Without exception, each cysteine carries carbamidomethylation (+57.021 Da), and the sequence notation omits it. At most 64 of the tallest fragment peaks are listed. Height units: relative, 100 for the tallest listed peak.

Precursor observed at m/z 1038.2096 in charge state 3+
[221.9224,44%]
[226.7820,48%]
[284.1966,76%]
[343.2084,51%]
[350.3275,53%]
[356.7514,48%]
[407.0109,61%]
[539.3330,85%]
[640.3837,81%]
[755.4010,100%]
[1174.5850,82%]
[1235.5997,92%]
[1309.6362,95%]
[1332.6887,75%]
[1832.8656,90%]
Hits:
1. LGLLVFPYLHQDWEVQYQQDTPVAPR: fairly confident
Formula: C146H214N36O40
Mass error: +8.1 ppm
Matched intensity: 52%
Cleavages seen: 7 of 25
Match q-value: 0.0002
Protein: Protein YIF1B (Yif1b, Q9CX30)
Order not fixed by the main ion series: L1-L3, L4-F6, P7-Q16, Y17-Q19, P22-V23, A24-R26
Peak annotations:
284.1966	b_3
343.2084	y_3
539.3330	y_5
640.3837	y_6
755.4010	y_7
1174.5850	y_10
1235.5997	y_20^2+

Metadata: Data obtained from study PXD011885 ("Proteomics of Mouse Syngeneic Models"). Sampled organism(s): Mus musculus. Conditions of this sample: strain: RENCA; tumor type: renal cancer; extract: membrane-enriched fraction. The protease here was trypsin. Note that the data were acquired on Q Exactive with HCD fragmentation.